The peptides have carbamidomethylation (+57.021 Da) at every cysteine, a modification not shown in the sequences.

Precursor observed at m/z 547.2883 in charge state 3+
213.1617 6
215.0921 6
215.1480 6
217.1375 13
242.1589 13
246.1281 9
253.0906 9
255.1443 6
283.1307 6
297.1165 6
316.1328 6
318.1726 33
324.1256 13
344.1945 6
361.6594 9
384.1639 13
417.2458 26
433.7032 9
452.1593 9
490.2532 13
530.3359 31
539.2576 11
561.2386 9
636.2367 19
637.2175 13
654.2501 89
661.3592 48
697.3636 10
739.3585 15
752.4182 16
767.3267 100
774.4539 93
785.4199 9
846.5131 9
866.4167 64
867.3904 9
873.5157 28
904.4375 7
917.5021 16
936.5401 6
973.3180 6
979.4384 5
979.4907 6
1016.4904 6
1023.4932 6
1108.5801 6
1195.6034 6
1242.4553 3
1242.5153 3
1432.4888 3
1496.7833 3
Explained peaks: 318.17 is y3 +GNK; 417.25 is y4 +V; 530.34 is y5 +L; 661.36 is y6 +M; 774.45 is y7 +I; 873.52 is y8 +V; 253.09 is b2 +DH; 324.13 is b3 +A; 654.25 is b6 +DTN; 767.33 is b7 +I; 384.16 is b7(2+); 866.42 is b8 +V; 433.70 is b8(2+); 979.49 is b9 +I; 490.25 is b9(2+); 636.24 is b6-H2O; 637.22 is b6-NH3; 213.16 is internal-IV
Putative peptide: DHADTNIVIMLVGNK
Match confidence: secure, 99%
Mods: none; Chemical formula: C70H118N20O23S; Explained intensity: 70%; Cleavages seen: 9 of 14; Neutral mass: 1638.843 Da

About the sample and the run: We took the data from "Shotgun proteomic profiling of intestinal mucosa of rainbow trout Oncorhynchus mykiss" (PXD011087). Taxon: Oncorhynchus mykiss. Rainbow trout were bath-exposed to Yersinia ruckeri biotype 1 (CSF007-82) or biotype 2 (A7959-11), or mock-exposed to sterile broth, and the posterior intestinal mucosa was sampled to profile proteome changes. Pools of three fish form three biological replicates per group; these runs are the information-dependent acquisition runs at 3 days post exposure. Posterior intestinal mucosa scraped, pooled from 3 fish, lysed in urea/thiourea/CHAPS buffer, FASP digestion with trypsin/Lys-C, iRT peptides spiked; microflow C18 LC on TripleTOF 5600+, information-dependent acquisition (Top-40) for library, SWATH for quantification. Sample details: material: posterior intestinal mucosa; treatment: Yersinia ruckeri biotype 2 (A7959-11) bath exposure; time: 3 days post exposure; extract: FASP tryptic digest. Peptides were produced with trypsin as the protease. The experiment used TripleTOF 5600 as its mass spectrometer.